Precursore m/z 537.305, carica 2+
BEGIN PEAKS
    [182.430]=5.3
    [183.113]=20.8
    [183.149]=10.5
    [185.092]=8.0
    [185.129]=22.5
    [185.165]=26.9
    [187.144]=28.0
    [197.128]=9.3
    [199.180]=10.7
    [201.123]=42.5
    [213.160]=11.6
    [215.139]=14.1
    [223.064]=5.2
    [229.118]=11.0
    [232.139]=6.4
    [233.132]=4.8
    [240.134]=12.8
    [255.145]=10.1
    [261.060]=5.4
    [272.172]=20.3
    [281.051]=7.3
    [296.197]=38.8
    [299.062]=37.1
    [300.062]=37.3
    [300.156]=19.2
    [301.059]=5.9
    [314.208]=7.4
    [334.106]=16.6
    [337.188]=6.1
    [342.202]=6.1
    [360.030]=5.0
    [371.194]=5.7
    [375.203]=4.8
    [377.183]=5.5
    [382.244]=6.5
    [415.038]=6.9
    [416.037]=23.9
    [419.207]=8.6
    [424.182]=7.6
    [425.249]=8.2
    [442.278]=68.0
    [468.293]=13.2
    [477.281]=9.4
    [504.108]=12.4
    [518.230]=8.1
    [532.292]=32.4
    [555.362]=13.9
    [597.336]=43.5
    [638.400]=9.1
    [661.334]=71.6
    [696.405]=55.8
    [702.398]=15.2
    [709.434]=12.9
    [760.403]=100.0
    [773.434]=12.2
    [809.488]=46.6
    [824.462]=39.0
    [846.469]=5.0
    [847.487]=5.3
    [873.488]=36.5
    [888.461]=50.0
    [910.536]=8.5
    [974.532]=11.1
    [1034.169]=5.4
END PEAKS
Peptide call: VTIVELM(+15.99)PR 0.99
Elemental formula: C47H84N12O14S
Calculated mass: 1072.5951 Da
Intensity explained: 46%
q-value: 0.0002
From protein: Dihydrolipoyl dehydrogenase (lpd, Q8KCW2)
Protein positions: 205-213
Fragment matches:
* 183.113 = b2-H2O
* 201.123 = b2
* 255.145 = y2-NH3
* 272.172 = y2
* 296.197 = b3-H2O
* 314.208 = b3
* 342.202 = internal IVE
* 419.207 = y3
* 468.293 = y4-CH4SO
* 532.292 = y4
* 597.336 = y5-CH4SO
* 661.334 = y5
* 696.405 = y6-CH4SO
* 760.403 = y6
* 809.488 = y7-CH4SO
* 873.488 = y7
* 910.536 = y8-CH4SO
* 974.532 = y8
Probable second peptide in the scan: AIDAM(+15.99)IPIGR (2+), giving b2 185.129, y2 232.139, b3 300.156, b4 371.194, y4 442.278, b5 518.230, y5 555.362, y6 702.398, y7 773.434, y8 888.461

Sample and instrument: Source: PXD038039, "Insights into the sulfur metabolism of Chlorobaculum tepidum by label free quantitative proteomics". Sample origin: Chlorobaculum tepidum TLS. Recorded for this sample: material: extracellular sulfur globules; time: 40 hours post incubation. The peptides come from proteins digested with trypsin. The fragments were produced by HCD.